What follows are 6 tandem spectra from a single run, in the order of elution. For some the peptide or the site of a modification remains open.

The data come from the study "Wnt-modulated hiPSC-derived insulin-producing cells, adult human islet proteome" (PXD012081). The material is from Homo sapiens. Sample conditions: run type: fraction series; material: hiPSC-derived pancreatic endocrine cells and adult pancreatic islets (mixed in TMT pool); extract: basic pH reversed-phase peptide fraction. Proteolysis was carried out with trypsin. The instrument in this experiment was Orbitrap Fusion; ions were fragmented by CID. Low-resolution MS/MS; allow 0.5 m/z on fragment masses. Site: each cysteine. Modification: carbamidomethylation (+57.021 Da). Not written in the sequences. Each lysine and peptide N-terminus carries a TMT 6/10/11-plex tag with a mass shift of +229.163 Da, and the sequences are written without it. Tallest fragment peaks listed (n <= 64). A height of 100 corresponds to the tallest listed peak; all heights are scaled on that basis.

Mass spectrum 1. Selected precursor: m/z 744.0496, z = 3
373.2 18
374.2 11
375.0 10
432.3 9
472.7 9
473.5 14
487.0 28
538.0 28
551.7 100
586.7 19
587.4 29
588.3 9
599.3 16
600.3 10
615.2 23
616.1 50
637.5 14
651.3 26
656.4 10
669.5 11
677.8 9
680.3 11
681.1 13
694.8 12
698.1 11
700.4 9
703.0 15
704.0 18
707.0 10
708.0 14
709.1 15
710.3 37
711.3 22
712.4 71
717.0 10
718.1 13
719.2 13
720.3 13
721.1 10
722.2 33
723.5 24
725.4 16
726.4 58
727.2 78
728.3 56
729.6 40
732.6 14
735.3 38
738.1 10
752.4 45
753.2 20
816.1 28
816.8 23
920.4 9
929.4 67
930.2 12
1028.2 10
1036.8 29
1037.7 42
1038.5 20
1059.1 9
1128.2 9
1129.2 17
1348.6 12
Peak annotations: 373.2 y3 | 599.3 y5 | 727.2 y6 | 929.4 y8 | 587.4 b1 | 487.0 b4^2+ | 551.7 b5^2+ | 586.7 b6^2+ | 615.2 b7^2+ | 651.3 b8^2+ | 694.8 b9^2+ | 752.4 b10^2+ | 816.1 b11^2+ | 1028.2 b15^2+ | 588.3 b1 iso1 | 930.2 y8 iso1
Match: KCPQEAGASDQPEPTR at M+1
P(correct): 0.98
Modified residues: only the fixed ones | Backbone bonds with an ion: 11 of 15 | From protein: A-kinase anchor protein 5 (AKAP5, P24588) | Residues: 61-76 | Neutral mass: 2229.127 Da (M+1 peak) | Order not fixed by the main ion series: C2-Q4, P12-E13, P14-T15

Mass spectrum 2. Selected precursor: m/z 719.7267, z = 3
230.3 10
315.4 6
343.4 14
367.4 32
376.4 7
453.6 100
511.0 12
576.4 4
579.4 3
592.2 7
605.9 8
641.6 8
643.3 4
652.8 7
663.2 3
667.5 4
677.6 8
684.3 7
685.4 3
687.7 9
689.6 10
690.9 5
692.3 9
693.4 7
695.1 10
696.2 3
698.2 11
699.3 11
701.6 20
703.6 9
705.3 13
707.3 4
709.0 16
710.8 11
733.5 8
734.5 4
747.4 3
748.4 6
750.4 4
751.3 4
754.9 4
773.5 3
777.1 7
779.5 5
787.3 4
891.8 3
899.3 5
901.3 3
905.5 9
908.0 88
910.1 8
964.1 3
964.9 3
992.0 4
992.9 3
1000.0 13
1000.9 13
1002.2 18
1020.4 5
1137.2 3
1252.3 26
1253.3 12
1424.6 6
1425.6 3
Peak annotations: 376.4 y1 | 733.5 y2 | 367.4 y2^2+ | 905.5 y4 | 453.6 y4^2+ | 1020.4 y5 | 511.0 y5^2+ | 592.2 y6^2+ | 779.5 y9^2+ | 908.0 y11^2+ | 605.9 y11^3+ | 343.4 b1 | 1252.3 b8 | 1424.6 b10 | 734.5 y2 iso1 | 1253.3 b8 iso1 | 1425.6 b10 iso1
Match: LPCICTYN(deam)GDKK
P(correct): 0.99
Modified residues: deamidation on N8 | Backbone bonds with an ion: 7 of 11 | From protein: Striatin-3 (STRN3, Q13033) | Residues: 619-630 | Neutral mass: 2156.158 Da | Order not fixed by the main ion series: P2-C3, I4-T6, G9-D10

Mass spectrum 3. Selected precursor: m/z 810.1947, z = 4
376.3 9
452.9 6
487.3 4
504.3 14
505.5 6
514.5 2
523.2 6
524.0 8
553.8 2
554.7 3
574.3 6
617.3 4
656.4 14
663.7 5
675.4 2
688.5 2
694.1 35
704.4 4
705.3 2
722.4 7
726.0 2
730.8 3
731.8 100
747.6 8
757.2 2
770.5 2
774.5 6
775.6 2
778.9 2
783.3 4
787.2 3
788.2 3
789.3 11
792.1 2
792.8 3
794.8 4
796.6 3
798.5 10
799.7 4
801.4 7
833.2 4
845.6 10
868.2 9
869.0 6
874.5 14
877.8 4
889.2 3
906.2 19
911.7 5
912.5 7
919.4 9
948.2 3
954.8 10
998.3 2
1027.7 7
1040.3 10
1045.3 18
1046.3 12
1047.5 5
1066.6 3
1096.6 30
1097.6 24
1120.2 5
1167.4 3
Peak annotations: 376.3 y1 | 504.3 y2 | 617.3 y3 | 704.4 y4 | 1045.3 y7 | 789.3 b3 | 1040.3 b12^2+ | 694.1 b12^3+ | 1096.6 b13^2+ | 731.8 b13^3+ | 874.5 b17^3+ | 954.8 b19^3+ | 656.4 b2-H2O or b11^3+ | 505.5 y2 iso1 | 705.3 y4 iso1 | 1046.3 y7 iso1
Match: SKDDSDKENVCLLPDESIQK at M+1
P(correct): 0.98
Modified residues: only the fixed ones | Backbone bonds with an ion: 7 of 19 | From protein: S phase cyclin A-associated protein in the endoplasmic reticulum (SCAPER, Q9BY12) | Residues: 294-313 | Neutral mass: 3236.750 Da (M+1 peak) | Order not fixed by the main ion series: S1-D3, D4-L12, P14-E16

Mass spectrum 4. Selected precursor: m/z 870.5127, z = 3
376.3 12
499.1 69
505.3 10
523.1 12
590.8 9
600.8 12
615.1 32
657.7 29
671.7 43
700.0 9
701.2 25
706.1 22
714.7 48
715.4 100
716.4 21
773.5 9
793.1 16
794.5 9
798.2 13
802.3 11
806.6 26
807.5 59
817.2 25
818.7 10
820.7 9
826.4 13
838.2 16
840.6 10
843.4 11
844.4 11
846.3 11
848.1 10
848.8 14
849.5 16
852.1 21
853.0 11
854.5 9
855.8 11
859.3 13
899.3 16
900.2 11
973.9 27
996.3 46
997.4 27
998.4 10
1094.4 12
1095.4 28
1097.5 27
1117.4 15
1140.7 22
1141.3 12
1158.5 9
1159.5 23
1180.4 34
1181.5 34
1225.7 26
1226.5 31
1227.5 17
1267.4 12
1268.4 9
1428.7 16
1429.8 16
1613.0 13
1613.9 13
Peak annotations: 505.3 y2 | 715.4 y4 | 802.3 y5 | 899.3 y6 | 996.3 y7 | 499.1 y7^2+ | 1180.4 y9 | 590.8 y9^2+ | 1267.4 y10 | 826.4 y14^2+ | 1097.5 y17^2+ | 1140.7 y18^2+ | 1141.3 b7 | 615.1 b8^2+ | 671.7 b9^2+ | 1428.7 b10 | 714.7 b10^2+ | 806.6 b12^2+ | 855.8 b13^2+ | 1117.4 b18^2+ | 846.3 b13-H2O^2+ | 716.4 y4 iso1 | 900.2 y6 iso1 | 997.4 y7 iso1 | 1268.4 y10 iso1 | 1429.8 b10 iso1
Match: VSPSKSPSLSPSPPSPLEK at M+1
P(correct): 0.99
Modified residues: only the fixed ones | Backbone bonds with an ion: 13 of 18 | From protein: Microtubule-associated protein 1B (MAP1B, P46821) | Residues: 1251-1269 | Neutral mass: 2608.516 Da (M+1 peak) | Order not fixed by the main ion series: P3-K5, S6-P7, P11-S12, P16-L17

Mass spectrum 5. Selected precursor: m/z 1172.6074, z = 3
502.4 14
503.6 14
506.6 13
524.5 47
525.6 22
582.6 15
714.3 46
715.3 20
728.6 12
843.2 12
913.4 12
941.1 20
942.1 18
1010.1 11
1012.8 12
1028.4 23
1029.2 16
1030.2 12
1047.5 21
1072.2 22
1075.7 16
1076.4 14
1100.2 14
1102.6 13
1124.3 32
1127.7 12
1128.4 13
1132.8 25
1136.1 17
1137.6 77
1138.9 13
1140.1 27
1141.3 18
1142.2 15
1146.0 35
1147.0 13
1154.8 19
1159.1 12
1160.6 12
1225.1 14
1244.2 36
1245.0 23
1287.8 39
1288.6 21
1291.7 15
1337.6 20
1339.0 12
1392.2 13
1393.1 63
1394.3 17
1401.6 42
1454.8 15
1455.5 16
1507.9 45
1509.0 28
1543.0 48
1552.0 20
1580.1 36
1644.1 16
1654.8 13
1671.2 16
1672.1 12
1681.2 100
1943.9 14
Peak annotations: 1047.5 y5 | 524.5 y5^2+ | 1291.7 y7 | 1454.8 y8 | 1654.8 y10 | 1943.9 y13 | 1102.6 y15^2+ | 1146.0 y16^2+ | 1244.2 y18^2+ | 1287.8 y19^2+ | 1337.6 y20^2+ | 1401.6 y21^2+ | 714.3 b5 | 1028.4 b8 | 1392.2 y21-H2O^2+ | 715.3 b5 iso1 | 1029.2 b8 iso1
Match: QGSPDQVSPVSEMTSTSLYQ(deam)DKQEGK at M+1
P(correct): 0.60
Also possible: QGSPDQVSPVSEMTSTSLYQDKQ(deam)EGK at M+1 (0.05); another sequence or form (0.35)
Neutral mass: 3514.800 Da (M+1 peak)

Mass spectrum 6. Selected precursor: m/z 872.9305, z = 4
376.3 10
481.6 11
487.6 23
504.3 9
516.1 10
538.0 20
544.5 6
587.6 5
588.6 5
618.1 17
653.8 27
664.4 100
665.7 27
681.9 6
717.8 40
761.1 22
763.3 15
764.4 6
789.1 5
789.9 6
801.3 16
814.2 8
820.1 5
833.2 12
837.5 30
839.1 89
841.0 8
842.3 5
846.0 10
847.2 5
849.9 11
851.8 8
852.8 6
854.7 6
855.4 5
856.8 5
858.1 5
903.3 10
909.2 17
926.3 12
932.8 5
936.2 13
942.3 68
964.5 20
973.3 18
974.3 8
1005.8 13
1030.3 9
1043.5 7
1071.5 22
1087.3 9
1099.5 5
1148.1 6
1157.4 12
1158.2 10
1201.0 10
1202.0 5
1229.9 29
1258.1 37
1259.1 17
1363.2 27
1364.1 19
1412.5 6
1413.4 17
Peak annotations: 376.3 y1 | 504.3 y2 | 664.4 y3 | 763.3 y4 | 973.3 y6 | 1030.3 y7 | 1087.3 y8 | 587.6 y9^2+ | 814.2 b5 | 538.0 b7^2+ | 681.9 b10^2+ | 717.8 b11^2+ | 761.1 b12^2+ | 839.1 b14^2+ | 926.3 b16^2+ | 1005.8 b17^2+ | 1071.5 b18^2+ | 1201.0 b21^2+ | 1229.9 b22^2+ | 1258.1 b23^2+ | 1363.2 b25^2+ | 1412.5 b26^2+ | 1157.4 b20^2+ or y9-NH3 | 764.4 y4 iso1 | 974.3 y6 iso1
Match: RITDVM(ox)ICAGASGVSSCMGDSGGPLVCQK at M+1
P(correct): 0.99
Modified residues: oxidation on M6 | Backbone bonds with an ion: 17 of 28 | Neutral mass: 3487.693 Da (M+1 peak) | Order not fixed by the main ion series: R1-V5, M6-I7, C8-G10, G13-V14, G19-D20, P24-L25